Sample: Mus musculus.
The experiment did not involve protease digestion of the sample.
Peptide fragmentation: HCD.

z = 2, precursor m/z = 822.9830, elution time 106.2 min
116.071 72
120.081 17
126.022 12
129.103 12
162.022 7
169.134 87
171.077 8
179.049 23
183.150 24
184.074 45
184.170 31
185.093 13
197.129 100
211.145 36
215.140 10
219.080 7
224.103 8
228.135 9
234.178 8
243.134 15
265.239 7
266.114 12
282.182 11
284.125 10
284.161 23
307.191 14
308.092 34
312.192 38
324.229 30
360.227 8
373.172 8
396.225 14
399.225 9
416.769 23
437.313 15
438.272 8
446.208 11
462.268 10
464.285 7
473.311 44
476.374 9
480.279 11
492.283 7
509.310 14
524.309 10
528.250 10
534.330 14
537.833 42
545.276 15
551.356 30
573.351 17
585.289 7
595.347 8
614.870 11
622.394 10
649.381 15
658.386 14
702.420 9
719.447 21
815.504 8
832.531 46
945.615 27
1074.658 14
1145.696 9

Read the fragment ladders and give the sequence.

Converting the precursor at m/z 822.9830 (2+) to neutral mass gives 1643.951 Da.

With water plus a proton (19.018) as the starting point, the y ladder from the C-terminus reads:
y1 116.071: +97.053 = P
y2 215.140: +99.069 = V
y3 312.192: +97.052 = P
y4 399.225: +87.033 = S
From the last y ion to the whole peptide (MH+): 1245.73 = residues left unassigned

Take a proton (1.007) as the start and read the b series from the N-terminus:
b2 211.145: +210.138 = possibly L/I + P (order not shown)
b3 324.229: +113.084 = L/I
b4 437.313: +113.084 = L/I
b5 551.356: +114.043 = N
b7 719.447: +168.091 = possibly A + P (order not shown)
b8 832.531: +113.084 = L/I
b9 945.615: +113.084 = L/I
b10 1074.658: +129.043 = E
b11 1145.696: +71.038 = A

Joining the ladders at b 1145.696 and y 399.225: 101.04 = T

Combined: [210.138]LLN[168.091]LLEATSPVP. These steps give only the mass of each gap. Mass does not tell L from I, so L stands for either.

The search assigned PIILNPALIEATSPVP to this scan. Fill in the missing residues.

210.138 Da is PI, whose residues add up to 210.137.
168.091 Da is PA, whose residues add up to 168.090.
Its calculated mass is 1643.950 Da, and the precursor gives 1643.951.

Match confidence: 0.99
Peak annotations: 116.071 -> y_1, 215.140 -> y_2, 312.192 -> y_3, 399.225 -> y_4, 211.145 -> b_2, 324.229 -> b_3, 437.313 -> b_4, 551.356 -> b_5, 719.447 -> b_7, 832.531 -> b_8, 945.615 -> b_9, 1074.658 -> b_10, 1145.696 -> b_11, 197.129 -> y_2-H2O, 534.330 -> b_5-NH3, 702.420 -> b_7-NH3, 815.504 -> b_8-NH3, 183.150 -> a_2, 282.182 -> int PAL, 284.161 -> int SPV, 396.225 -> int LNPA, 438.272 -> int ILNP, 524.309 -> int PALIE, 595.347 -> int PALIEA